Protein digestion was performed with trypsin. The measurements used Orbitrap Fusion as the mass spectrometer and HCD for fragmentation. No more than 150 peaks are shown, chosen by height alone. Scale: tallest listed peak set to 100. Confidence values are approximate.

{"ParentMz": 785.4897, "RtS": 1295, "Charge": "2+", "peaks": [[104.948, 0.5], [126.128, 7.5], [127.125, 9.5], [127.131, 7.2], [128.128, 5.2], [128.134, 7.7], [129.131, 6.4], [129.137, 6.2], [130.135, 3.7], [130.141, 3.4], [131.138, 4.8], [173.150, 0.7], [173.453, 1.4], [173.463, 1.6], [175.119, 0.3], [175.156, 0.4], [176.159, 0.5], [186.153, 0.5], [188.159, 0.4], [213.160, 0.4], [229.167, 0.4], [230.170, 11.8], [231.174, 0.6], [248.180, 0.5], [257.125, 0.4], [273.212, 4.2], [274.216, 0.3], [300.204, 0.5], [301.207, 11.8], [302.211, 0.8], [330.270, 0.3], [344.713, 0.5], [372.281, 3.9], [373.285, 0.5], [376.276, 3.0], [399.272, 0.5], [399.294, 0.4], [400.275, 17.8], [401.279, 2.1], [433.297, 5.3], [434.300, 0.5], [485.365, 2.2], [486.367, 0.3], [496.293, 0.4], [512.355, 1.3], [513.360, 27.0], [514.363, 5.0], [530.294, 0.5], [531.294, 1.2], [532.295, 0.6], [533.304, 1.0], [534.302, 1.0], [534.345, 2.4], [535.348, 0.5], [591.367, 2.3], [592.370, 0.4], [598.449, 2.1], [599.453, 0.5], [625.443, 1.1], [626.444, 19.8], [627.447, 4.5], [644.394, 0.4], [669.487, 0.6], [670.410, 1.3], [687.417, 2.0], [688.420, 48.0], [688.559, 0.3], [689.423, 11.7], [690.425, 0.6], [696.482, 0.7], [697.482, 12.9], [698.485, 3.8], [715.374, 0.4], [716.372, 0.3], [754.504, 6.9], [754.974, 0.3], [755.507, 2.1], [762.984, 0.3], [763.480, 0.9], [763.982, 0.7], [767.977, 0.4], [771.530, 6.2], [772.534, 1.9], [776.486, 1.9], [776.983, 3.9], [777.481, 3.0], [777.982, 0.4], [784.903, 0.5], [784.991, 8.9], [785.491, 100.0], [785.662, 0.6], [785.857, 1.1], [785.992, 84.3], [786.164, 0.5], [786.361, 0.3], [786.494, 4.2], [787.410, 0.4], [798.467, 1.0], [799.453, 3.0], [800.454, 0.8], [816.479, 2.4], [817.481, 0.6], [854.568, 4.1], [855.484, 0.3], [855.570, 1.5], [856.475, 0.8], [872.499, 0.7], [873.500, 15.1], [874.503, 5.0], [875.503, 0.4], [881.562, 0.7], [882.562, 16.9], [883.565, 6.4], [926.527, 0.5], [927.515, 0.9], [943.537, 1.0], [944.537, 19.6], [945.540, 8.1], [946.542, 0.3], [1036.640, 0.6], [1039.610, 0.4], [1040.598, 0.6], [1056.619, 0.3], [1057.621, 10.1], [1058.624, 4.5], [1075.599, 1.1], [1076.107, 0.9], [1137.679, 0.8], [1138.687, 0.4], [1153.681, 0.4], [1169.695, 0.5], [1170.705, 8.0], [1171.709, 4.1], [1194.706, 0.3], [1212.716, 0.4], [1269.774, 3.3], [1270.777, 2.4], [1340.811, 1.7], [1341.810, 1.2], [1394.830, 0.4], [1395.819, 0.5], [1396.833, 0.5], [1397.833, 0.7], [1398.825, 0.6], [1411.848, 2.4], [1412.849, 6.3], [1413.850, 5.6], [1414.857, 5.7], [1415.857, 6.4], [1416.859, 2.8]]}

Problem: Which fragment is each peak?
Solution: reporter ion = 126.128, reporter ion = 127.125, reporter ion = 127.131, reporter ion = 128.128, reporter ion = 128.134, reporter ion = 129.131, reporter ion = 129.137, reporter ion = 130.135, reporter ion = 130.141, reporter ion = 131.138, VL internal = 213.160, whole tag = 230.170, whole tag isotope = 231.174, AGQ internal = 257.125, a_1 = 273.212, a_1 isotope = 274.216, b_1 = 301.207, b_1 isotope = 302.211, a_2 = 372.281, a_2 isotope = 373.285, y_1 = 376.276, b_2 = 400.275, b_2 isotope = 401.279, y_2 = 433.297, y_2 isotope = 434.300, a_3 = 485.365, a_3 isotope = 486.367, b_3 = 513.360, b_3 isotope = 514.363, y_3 = 534.345, y_3 isotope = 535.348, y_4 = 591.367, y_4 isotope = 592.370, a_4 = 598.449, a_4 isotope = 599.453, b_4 = 626.444, b_4 isotope = 627.447, a_5 = 669.487, y_5-18 = 670.410, y_5 = 688.420, y_5 isotope = 689.423, y_5 2nd isotope = 690.425, b_5 = 697.482, b_5 isotope = 698.485, b_6 = 754.504, b_6 isotope = 755.507, prec-18^2 = 776.486, prec-17^2 = 776.983, prec-17^2 isotope = 777.481, prec-17^2 2nd isotope = 777.982, prec^2 = 785.491, prec^2 isotope = 785.992, prec^2 2nd isotope = 786.494, y_6-18 = 798.467, y_6-17 = 799.453, y_6-17 isotope = 800.454, y_6 = 816.479, y_6 isotope = 817.481, a_7 = 854.568, y_7-18 = 855.484, a_7 isotope = 855.570, y_7-17 = 856.475, y_7 = 873.500, y_7 isotope = 874.503, y_7 2nd isotope = 875.503, b_7 = 882.562, b_7 isotope = 883.565, y_8-18 = 926.527, y_8-17 = 927.515, y_8 = 944.537, y_8 isotope = 945.540, y_8 2nd isotope = 946.542, b_9 = 1036.640, y_9-18 = 1039.610, y_9-17 = 1040.598, y_9 = 1057.621, y_9 isotope = 1058.624, b_10 = 1137.679, b_10 isotope = 1138.687, y_10-17 = 1153.681, y_10 = 1170.705, y_10 isotope = 1171.709, b_11 = 1194.706, y_11 = 1269.774, y_11 isotope = 1270.777

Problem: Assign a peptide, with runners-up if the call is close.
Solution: (tmt)-AVLIAGQPGTGK(tmt)
Match probability: 0.99

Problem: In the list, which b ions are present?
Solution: b1, b2, b3, b4, b5, b6, b7, b9, b10 and b11.

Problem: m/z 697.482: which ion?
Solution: The peak at m/z 697.482 comes from b_5, that is, the first 5 residues (AVLIA), charge 1+.

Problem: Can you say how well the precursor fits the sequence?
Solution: The mass error is -0.5 ppm, as the calculated m/z is 785.4901.